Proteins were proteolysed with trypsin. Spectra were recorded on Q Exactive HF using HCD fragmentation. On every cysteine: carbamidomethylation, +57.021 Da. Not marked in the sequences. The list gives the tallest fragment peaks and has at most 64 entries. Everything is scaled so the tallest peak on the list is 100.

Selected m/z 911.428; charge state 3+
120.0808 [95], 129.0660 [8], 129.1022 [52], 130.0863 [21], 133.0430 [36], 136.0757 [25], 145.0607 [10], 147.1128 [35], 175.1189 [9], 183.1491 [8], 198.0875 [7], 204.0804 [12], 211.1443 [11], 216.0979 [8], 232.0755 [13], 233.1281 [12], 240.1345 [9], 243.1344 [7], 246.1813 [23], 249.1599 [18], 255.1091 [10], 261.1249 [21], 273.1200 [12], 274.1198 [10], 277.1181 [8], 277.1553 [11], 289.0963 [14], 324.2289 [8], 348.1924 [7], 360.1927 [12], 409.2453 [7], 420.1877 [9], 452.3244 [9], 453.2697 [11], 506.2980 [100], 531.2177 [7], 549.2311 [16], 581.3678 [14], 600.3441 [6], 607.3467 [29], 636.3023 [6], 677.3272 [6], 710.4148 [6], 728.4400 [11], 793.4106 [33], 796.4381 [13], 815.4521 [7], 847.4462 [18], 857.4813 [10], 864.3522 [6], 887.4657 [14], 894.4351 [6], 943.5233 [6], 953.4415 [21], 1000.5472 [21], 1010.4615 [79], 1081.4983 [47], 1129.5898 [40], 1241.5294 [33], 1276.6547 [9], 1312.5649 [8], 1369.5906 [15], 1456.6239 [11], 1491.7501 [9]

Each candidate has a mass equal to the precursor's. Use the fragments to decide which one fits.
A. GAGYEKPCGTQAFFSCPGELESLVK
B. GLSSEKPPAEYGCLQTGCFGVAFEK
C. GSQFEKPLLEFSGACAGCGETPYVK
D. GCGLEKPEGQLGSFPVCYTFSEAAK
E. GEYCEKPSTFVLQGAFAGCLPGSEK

Pick C, GSQFEKPLLEFSGACAGCGETPYVK.

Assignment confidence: 99%
Fragment annotation:
  120.0808 immonium F
  129.0660 GA internal
  129.1022 y(1)-H2O
  130.0863 y(1)-NH3
  133.0430 immonium C(cam)
  136.0757 immonium Y
  145.0607 b(2)
  147.1128 y(1)
  183.1491 PL-CO internal
  198.0875 SQ-H2O internal
  204.0804 AC-CO internal
  211.1443 PL internal
  216.0979 SQ internal
  232.0755 AC internal
  233.1281 PY-CO internal
  243.1344 LE internal
  246.1813 y(2)
  255.1091 b(3)-H2O
  261.1249 PY internal
  273.1200 b(3)
  277.1181 FE internal
  289.0963 GAC internal
  324.2289 PLL internal
  360.1927 PYV internal
  409.2453 y(3)
  420.1877 b(4)
  452.3244 KPLL internal
  453.2697 PLLE internal
  506.2980 y(4)
  531.2177 b(5)-H2O
  549.2311 b(5)
  600.3441 PLLEF internal
  607.3467 y(5)
  677.3272 b(6)
  793.4106 y(7)
  887.4657 b(8)
  953.4415 y(8)
  1000.5472 b(9)
  1010.4615 y(9)
  1081.4983 y(10)
  1129.5898 b(10)
  1241.5294 y(11)
  1276.6547 b(11)
  1312.5649 y(12)
  1369.5906 y(13)
  1456.6239 y(14)
  1491.7501 b(14)